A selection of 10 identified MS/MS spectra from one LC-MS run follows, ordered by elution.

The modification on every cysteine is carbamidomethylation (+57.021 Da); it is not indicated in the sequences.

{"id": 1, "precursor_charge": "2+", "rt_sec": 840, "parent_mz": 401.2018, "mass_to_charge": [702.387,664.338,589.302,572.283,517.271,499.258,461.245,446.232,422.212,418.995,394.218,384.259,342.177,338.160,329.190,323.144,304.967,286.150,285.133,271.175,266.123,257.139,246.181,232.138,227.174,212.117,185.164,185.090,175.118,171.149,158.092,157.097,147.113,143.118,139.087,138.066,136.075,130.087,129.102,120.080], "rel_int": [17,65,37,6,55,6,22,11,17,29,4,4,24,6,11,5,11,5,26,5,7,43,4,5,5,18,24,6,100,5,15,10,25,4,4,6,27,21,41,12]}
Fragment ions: [(175.12, "y1 +R"), (446.23, "y4 +SPS"), (517.27, "y5 +A"), (664.34, "y6 +F"), (285.13, "b2 +HF"), (158.09, "y1-NH3"), (342.18, "y3-NH3"), (499.26, "y5-H2O"), (338.16, "b3-H2O"), (257.14, "a2"), (157.10, "int SP-CO"), (185.09, "int SP"), (120.08, "imm(F)")]
Proposed sequence: HFASPSR - almost certain, 99%
Modified residues: none | Cleavages seen: 4 of 6 | Precursor neutral mass: 800.389 Da

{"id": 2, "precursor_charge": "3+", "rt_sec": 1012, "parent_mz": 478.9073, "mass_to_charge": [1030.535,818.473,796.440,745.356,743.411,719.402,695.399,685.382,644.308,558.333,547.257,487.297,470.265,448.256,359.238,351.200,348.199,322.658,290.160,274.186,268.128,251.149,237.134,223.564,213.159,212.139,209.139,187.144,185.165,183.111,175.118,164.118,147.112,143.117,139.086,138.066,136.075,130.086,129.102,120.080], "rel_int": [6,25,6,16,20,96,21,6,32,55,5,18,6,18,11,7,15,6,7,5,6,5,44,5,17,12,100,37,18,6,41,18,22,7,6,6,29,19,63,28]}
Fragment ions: [(175.12, "y1 +R"), (359.24, "y3 +IA"), (487.30, "y4 +Q"), (558.33, "y5 +A"), (695.40, "y6 +H"), (348.20, "y6++"), (796.44, "y7 +T"), (1030.54, "y9 +AY"), (470.27, "y4-NH3"), (212.14, "b2-CH4SO"), (136.08, "imm(Y)")]
Proposed sequence: M(+15.99)KEAYTHAQIAR - almost certain, 99%
Modified residues: oxidation on M1 | Cleavages seen: 7 of 11 | Precursor neutral mass: 1433.700 Da

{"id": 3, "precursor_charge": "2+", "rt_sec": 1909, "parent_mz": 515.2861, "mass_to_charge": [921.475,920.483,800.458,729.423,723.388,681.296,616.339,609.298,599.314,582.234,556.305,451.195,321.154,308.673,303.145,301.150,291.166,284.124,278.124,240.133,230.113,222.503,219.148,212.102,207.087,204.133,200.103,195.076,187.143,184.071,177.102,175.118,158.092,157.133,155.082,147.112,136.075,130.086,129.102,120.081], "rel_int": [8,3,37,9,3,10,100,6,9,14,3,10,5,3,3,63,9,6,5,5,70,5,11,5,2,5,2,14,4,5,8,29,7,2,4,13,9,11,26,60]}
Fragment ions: [(175.12, "y1 +R"), (616.34, "y6"), (308.67, "y6++"), (729.42, "y7 +I"), (800.46, "y8 +A"), (230.11, "b2 +TQ"), (301.15, "b3 +A"), (158.09, "y1-NH3"), (599.31, "y6-NH3"), (212.10, "b2-H2O"), (284.12, "b3-NH3"), (155.08, "int PG"), (200.10, "int QA")]
Proposed sequence: TQAIPGSSLR - highly likely, 90%
Modified residues: none | Cleavages seen: 4 of 9 | Precursor neutral mass: 1028.558 Da

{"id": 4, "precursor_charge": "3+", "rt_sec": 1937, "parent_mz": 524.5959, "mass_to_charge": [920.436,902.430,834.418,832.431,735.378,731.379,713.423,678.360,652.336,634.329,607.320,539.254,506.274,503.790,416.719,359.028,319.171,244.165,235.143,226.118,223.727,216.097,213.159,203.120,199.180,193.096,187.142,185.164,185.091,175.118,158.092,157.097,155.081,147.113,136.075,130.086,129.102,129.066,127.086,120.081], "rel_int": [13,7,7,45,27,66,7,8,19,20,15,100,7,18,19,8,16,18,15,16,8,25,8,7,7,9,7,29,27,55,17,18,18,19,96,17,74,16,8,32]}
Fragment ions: [(175.12, "y1 +R"), (319.17, "y3 +GS"), (539.25, "y5 +GY"), (652.34, "y6 +L"), (920.44, "b9"), (158.09, "y1-NH3"), (634.33, "y6-H2O"), (735.38, "y7-H2O"), (902.43, "b9-H2O"), (136.08, "imm(Y)")]
Proposed sequence: KVAEYGGNTLGYGSR - highly likely, 90%
Modified residues: none | Cleavages seen: 4 of 14 | Precursor neutral mass: 1570.766 Da

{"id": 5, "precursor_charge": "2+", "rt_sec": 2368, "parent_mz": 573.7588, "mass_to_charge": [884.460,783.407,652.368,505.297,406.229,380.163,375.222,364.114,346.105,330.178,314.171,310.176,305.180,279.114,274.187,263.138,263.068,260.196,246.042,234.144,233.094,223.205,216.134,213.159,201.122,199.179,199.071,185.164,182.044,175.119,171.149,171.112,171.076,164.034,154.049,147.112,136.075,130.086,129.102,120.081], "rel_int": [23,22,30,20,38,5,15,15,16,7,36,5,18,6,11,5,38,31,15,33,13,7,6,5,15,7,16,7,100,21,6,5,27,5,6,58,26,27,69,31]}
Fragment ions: [(147.11, "y1 +K"), (234.14, "y2 +S"), (305.18, "y3 +A"), (406.23, "y4 +T"), (505.30, "y5 +V"), (652.37, "y6 +F"), (783.41, "y7 +M"), (884.46, "y8 +T"), (263.07, "b2 +DM(+15.99)"), (364.11, "b3 +T"), (129.10, "y1-H2O"), (130.09, "y1-NH3"), (216.13, "y2-H2O"), (199.07, "b2-CH4SO"), (346.11, "b3-H2O"), (201.12, "int VT"), (233.09, "int TM"), (279.11, "int MF"), (380.16, "int TMF"), (120.08, "imm(F)")]
Proposed sequence: DM(+15.99)TMFVTASK - almost certain, 99%
Modified residues: oxidation on M2 | Cleavages seen: 8 of 9 | Precursor neutral mass: 1145.503 Da

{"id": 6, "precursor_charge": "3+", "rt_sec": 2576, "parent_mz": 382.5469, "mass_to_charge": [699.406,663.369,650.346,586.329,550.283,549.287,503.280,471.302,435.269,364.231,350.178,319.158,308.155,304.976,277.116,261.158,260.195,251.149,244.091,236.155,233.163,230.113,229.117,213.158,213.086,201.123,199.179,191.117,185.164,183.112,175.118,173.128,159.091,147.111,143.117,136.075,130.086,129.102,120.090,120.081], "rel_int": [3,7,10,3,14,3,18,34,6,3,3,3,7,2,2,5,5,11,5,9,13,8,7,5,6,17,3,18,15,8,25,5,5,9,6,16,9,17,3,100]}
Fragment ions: [(175.12, "y1 +R"), (471.30, "y4 +PAK"), (236.16, "y4++"), (586.33, "y5 +D"), (699.41, "y6 +L"), (191.12, "a2"), (185.16, "int VL-CO"), (201.12, "int EV-CO"), (213.09, "int DP"), (213.16, "int VL"), (229.12, "int EV"), (277.12, "int FE"), (120.08, "imm(F)")]
Proposed sequence: AFEVLDPAKR - highly likely, 90%
Modified residues: none | Cleavages seen: 4 of 9 | Precursor neutral mass: 1144.619 Da

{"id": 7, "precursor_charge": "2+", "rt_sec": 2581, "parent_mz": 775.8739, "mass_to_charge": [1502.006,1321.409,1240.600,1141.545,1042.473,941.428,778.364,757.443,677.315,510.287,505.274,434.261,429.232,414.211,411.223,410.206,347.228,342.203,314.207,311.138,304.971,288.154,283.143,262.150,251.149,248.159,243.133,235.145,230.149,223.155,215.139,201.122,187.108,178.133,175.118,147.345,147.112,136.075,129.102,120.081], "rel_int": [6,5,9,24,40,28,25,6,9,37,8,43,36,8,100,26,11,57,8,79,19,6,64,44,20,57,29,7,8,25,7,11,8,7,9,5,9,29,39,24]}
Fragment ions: [(175.12, "y1 +R"), (262.15, "y2 +S"), (505.27, "y4 +KD"), (677.32, "y6 +GD"), (778.36, "y7 +T"), (941.43, "y8 +Y"), (1042.47, "y9 +T"), (1141.55, "y10 +V"), (1240.60, "y11 +V"), (311.14, "b2 +FY"), (410.21, "b3 +V"), (283.14, "a2"), (201.12, "int VT"), (120.08, "imm(F)"), (136.08, "imm(Y)")]
Proposed sequence: FYVVTYTGDKDSR - almost certain, 99%
Modified residues: none | Cleavages seen: 9 of 12 | Precursor neutral mass: 1549.733 Da

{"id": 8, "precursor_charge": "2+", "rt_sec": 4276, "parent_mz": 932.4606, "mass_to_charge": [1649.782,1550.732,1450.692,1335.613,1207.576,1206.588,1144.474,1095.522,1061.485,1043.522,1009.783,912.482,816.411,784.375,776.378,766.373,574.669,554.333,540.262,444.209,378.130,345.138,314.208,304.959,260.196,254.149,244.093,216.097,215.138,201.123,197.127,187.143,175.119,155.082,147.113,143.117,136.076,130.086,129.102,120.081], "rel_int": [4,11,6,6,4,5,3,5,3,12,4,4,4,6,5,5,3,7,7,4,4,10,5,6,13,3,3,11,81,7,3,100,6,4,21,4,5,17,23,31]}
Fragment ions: [(147.11, "y1 +K"), (260.20, "y2 +I"), (554.33, "y4 +FF"), (784.38, "y6 +DD"), (912.48, "y7 +K"), (1043.52, "y8 +M"), (1206.59, "y9 +Y"), (1335.61, "y10 +E"), (1550.73, "y12 +TN"), (1649.78, "y13 +V"), (215.14, "b2 +TI"), (314.21, "b3 +V"), (129.10, "y1-H2O"), (130.09, "y1-NH3"), (766.37, "y6-H2O"), (197.13, "b2-H2O"), (187.14, "a2"), (201.12, "int VT"), (216.10, "int TN"), (244.09, "int NE"), (345.14, "int TNE"), (378.13, "int DDF"), (444.21, "int VTNE"), (120.08, "imm(F)"), (136.08, "imm(Y)")]
Proposed sequence: TIVTNEYMKDDFFIK - almost certain, 99%
Modified residues: none | Cleavages seen: 10 of 14 | Precursor neutral mass: 1862.907 Da

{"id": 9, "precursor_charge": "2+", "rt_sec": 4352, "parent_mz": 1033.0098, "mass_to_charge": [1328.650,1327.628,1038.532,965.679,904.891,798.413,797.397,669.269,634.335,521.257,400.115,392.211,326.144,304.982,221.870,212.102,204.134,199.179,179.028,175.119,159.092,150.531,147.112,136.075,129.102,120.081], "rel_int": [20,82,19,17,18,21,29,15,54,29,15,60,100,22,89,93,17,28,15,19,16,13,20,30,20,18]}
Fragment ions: [(147.11, "y1 +K"), (204.13, "y2 +G"), (392.21, "y4 +ST"), (521.26, "y5 +E"), (634.34, "y6 +L"), (797.40, "y7 +Y"), (1038.53, "y9 +QL"), (1327.63, "y12 +SSD"), (129.10, "y1-H2O"), (199.18, "a2"), (212.10, "int PN"), (326.14, "int PNN"), (136.08, "imm(Y)"), (159.09, "imm(W)")]
Proposed sequence: LLPNNWSSDQLYLESTGK - highly likely, 90%
Modified residues: none | Cleavages seen: 8 of 17 | Precursor neutral mass: 2064.005 Da

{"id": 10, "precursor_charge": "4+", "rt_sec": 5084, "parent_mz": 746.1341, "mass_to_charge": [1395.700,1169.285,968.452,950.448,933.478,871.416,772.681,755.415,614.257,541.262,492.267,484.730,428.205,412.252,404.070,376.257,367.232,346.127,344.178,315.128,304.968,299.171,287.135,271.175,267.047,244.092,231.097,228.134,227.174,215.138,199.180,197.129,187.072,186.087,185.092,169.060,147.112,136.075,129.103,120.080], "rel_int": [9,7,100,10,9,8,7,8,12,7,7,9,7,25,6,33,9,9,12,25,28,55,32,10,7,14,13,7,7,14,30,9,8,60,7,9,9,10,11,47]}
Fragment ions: [(147.11, "y1 +K"), (492.27, "y4 +HAH"), (871.42, "y7 +SYE"), (968.45, "y8 +P"), (484.73, "y8++"), (186.09, "b2 +AN"), (299.17, "b3 +I"), (412.25, "b4 +L"), (755.42, "b7 +ITE"), (129.10, "y1-H2O"), (950.45, "y8-H2O"), (169.06, "b2-NH3"), (271.18, "a3"), (185.09, "int PS"), (187.07, "int GE"), (197.13, "int IT-H2O"), (199.18, "int IL-CO"), (215.14, "int IT"), (227.17, "int IL"), (228.13, "int NI"), (231.10, "int TE"), (244.09, "int GEG"), (315.13, "int GEGA"), (344.18, "int ITE"), (614.26, "int PSYEH"), (120.08, "imm(F)"), (136.08, "imm(Y)")]
Proposed sequence: ANILITELFDTELIGEGALPSYEHAHK - highly likely, 90%
Modified residues: none | Cleavages seen: 8 of 26 | Precursor neutral mass: 2980.507 Da

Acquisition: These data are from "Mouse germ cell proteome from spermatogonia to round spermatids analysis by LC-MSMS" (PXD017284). Biological source: Mus musculus. The sample: material: male germ cells; fraction: fraction 3. The protein sample was treated with trypsin for digestion. The instrument in this experiment was Q Exactive HF; ions were fragmented by HCD.